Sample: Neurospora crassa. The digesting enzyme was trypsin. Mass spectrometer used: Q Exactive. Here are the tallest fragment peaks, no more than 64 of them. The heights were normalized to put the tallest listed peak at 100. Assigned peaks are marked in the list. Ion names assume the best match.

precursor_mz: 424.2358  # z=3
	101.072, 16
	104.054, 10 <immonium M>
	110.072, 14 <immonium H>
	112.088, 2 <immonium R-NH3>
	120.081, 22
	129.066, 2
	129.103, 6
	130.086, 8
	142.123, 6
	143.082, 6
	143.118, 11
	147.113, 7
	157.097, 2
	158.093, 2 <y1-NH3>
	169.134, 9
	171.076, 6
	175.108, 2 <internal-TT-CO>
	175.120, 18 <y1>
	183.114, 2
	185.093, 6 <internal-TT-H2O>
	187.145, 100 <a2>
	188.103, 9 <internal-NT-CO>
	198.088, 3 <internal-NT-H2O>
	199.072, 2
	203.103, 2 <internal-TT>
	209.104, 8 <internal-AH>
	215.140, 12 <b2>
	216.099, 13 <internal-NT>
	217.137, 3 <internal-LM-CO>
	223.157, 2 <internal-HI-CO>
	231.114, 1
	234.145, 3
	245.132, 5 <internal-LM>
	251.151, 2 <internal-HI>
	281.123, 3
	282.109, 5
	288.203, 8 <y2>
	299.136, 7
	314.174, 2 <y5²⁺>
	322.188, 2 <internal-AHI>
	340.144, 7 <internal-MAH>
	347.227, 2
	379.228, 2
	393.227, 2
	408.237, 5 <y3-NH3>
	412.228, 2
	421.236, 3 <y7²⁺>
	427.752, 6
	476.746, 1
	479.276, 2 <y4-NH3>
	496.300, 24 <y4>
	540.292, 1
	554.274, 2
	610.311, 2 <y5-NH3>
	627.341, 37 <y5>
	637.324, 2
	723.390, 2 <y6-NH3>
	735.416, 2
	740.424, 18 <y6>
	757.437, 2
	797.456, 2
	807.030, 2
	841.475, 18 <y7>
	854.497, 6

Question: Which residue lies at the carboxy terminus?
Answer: Arginine, written R.

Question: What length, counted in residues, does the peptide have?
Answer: Residues: 11.

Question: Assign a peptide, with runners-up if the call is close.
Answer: TLNTTLMAHIR
Match confidence: confident, 99%

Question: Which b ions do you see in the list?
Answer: b2.

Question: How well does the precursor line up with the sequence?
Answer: m/z calculated: 424.2361. Resulting error: -0.6 ppm.

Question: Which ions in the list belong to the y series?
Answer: y1, y2, y4, y5, y6 and y7.